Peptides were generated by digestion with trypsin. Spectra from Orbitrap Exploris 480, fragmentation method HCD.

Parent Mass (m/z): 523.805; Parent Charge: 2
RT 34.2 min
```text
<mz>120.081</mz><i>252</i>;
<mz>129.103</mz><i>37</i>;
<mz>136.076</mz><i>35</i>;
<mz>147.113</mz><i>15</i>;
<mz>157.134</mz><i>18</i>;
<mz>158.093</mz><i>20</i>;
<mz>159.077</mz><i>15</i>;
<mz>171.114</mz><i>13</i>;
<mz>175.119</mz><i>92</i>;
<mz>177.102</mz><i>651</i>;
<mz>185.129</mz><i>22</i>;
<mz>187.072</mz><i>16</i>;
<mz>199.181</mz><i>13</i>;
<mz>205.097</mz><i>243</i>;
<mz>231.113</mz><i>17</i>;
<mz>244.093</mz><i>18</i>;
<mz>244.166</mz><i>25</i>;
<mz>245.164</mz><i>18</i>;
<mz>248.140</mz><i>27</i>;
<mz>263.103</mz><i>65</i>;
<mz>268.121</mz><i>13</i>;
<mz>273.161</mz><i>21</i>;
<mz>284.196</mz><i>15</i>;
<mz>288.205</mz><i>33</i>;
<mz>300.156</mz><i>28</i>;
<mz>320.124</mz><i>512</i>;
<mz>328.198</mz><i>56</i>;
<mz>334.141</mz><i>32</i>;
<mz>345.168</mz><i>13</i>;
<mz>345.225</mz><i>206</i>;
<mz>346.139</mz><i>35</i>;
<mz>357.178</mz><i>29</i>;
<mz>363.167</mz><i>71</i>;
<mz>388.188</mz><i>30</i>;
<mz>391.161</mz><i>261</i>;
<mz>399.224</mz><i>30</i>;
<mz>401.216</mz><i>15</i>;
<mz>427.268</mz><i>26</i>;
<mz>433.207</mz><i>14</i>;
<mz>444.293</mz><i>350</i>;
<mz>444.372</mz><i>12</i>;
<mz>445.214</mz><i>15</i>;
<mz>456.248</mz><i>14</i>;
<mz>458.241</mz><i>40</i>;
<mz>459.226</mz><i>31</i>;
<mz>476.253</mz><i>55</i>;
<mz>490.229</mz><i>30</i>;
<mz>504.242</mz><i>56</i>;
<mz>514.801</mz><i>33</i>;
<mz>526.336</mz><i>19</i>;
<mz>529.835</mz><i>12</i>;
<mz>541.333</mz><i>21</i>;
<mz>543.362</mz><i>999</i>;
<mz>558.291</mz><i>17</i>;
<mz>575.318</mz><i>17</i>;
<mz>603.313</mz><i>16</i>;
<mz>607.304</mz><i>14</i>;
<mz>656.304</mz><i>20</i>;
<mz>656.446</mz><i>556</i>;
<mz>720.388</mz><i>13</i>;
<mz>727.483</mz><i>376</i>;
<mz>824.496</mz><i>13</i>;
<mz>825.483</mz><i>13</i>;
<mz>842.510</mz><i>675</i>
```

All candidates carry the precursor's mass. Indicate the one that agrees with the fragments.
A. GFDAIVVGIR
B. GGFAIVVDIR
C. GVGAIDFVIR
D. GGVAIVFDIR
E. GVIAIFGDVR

Answer A: GFDAIVVGIR.

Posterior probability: 0.99
Identified fragments: F immonium = 120.081, internal AI-CO = 157.134, y1-NH3 = 158.093, internal DA-CO = 159.077, internal GI = 171.114, y1 = 175.119, a2 = 177.102, internal AI = 185.129, internal DA = 187.072, b2 = 205.097, internal FD = 263.103, internal AIV = 284.196, y2 = 288.205, internal DAI = 300.156, b3 = 320.124, y3-NH3 = 328.198, internal FDA = 334.141, y3 = 345.225, a4 = 363.167, b4 = 391.161, internal DAIV = 399.224, y4-NH3 = 427.268, y4 = 444.293, a5 = 476.253, b5 = 504.242, prec-H2O 2+ = 514.801, y5-NH3 = 526.336, y5 = 543.362, a6 = 575.318, b6 = 603.313, y6 = 656.446, y7 = 727.483, y8-H2O = 824.496, y8-NH3 = 825.483, y8 = 842.510